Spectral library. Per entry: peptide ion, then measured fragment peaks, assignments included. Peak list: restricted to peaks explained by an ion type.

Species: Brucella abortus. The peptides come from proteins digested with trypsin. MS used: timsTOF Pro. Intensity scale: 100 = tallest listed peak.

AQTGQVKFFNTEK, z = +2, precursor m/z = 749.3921
377.207/2 [y3]
486.230/2 [b5]
585.299/6 [b6]
638.309/3 [y5]
649.844/8 [y11^2+]
713.391/1 [b7]
740.871/5 [p-NH3^2+]
785.383/5 [y6]
913.481/6 [y7]
1007.536/1 [b9]
1012.545/2 [y8]
1197.624/5 [y10]
1298.663/3 [y11]
1497.772/100 [p]
Estimated probability: 99%

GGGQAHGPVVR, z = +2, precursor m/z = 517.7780
257.160/4 [y2-NH3]
274.183/4 [y2]
300.131/3 [b4]
354.142/3 [b5-NH3]
423.734/15 [y8-NH3^2+]
452.241/3 [y9-NH3^2+]
453.279/3 [y4-NH3]
470.313/5 [y4]
480.231/10 [a6]
508.231/20 [b6]
510.309/8 [y5-NH3]
527.331/55 [y5]
565.258/3 [b7]
664.396/32 [y6]
733.379/3 [a9]
735.422/17 [y7]
761.374/3 [b9]
920.511/12 [y9]
1034.550/100 [p]
Estimated probability: 99%

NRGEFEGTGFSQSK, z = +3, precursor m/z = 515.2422
449.240/64 [y4]
457.217/100 [b4]
465.707/20 [b9-H2O^2+]
604.284/98 [b5]
653.329/95 [y6]
790.350/33 [b7]
793.382/21 [y8-H2O]
811.399/19 [y8]
Estimated probability: 99%